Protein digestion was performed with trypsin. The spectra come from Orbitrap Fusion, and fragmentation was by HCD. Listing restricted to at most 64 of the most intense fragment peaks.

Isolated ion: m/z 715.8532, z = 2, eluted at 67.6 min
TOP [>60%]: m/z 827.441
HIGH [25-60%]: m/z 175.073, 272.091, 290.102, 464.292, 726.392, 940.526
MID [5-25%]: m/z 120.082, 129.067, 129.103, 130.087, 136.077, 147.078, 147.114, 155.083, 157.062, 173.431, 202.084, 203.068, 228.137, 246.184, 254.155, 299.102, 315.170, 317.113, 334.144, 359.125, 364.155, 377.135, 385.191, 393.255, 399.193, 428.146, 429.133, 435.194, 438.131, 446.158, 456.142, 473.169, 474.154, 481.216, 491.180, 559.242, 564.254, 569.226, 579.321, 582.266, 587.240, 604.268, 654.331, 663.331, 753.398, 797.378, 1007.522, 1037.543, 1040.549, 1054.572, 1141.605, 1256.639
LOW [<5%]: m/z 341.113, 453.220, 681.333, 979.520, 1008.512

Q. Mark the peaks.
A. 120.082 imm(F), 129.103 y1-18, 130.087 y1-17, 147.078 a2, 147.114 y1, 157.062 b2-18, 175.073 b2, 202.084 int. SN, 203.068 int. SD, 228.137 int. NL, 246.184 y2, 272.091 b3-18, 290.102 b3, 299.102 int. DSN-18, 315.170 int. SNL, 317.113 int. DSN, 334.144 int. FDA, 359.125 b4-18, 364.155 int. TFD, 377.135 b4, 393.255 y3, 435.194 int. TFDA, 464.292 y4, 473.169 b5-18, 474.154 b5-17, 481.216 int. FDAF, 491.180 b5, 579.321 y5, 587.240 b6-17, 604.268 b6, 663.331 y12-18(2+), 726.392 y6, 827.441 y7, 940.526 y8, 1037.543 y9-17, 1054.572 y9, 1141.605 y10, 1256.639 y11

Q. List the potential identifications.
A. SSDSNLTFDAFVK
Confidence: 0.99